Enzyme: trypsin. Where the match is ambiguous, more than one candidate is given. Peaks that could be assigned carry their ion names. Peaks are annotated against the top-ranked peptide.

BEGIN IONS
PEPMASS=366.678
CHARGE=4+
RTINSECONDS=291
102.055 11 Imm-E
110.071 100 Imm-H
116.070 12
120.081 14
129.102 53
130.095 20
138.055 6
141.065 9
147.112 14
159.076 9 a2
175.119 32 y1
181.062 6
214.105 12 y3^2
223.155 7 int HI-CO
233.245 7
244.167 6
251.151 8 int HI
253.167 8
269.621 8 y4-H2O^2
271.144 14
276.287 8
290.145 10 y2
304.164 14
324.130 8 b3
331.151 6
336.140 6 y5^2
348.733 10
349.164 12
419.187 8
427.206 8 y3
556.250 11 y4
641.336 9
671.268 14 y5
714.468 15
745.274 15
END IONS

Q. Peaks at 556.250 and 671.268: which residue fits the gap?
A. With a residue mass of 115.027, aspartate (D) matches the gap of 115.018.

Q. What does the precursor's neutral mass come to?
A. M = (m/z − 1.00728) × 4 = 1462.683 Da.

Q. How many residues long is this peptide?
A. Number of residues: 12.

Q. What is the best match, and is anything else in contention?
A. GEHIDKLDEHDR, 0.99

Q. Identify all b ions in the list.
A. b3.

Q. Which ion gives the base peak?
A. Peak m/z 110.071 -> Imm-H: the immonium ion of histidine.

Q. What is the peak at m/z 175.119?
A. Assignment for m/z 175.119: y1, i.e. the last residue (R), charge 1+.